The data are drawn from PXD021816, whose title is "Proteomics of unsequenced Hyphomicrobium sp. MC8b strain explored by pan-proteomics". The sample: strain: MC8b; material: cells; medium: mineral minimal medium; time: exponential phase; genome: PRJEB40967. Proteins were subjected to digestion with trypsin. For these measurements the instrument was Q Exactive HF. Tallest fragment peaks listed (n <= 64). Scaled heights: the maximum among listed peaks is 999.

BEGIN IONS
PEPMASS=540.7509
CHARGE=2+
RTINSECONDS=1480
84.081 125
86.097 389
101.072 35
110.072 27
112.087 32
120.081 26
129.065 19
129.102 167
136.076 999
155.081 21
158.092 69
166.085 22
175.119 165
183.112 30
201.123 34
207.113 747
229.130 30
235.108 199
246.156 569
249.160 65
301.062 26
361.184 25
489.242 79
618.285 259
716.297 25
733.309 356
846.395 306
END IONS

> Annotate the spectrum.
[(175.119, "y1"), (246.156, "y2"), (361.184, "y3"), (489.242, "y4"), (618.285, "y5"), (733.309, "y6"), (846.395, "y7"), (235.108, "b2"), (158.092, "y1-NH3"), (229.130, "y2-NH3"), (207.113, "a2"), (86.097, "imm(L/I)"), (101.072, "imm(Q)"), (112.087, "imm(R-NH3)"), (136.076, "imm(Y)")]

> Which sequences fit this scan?
AYLDEQDAR - firm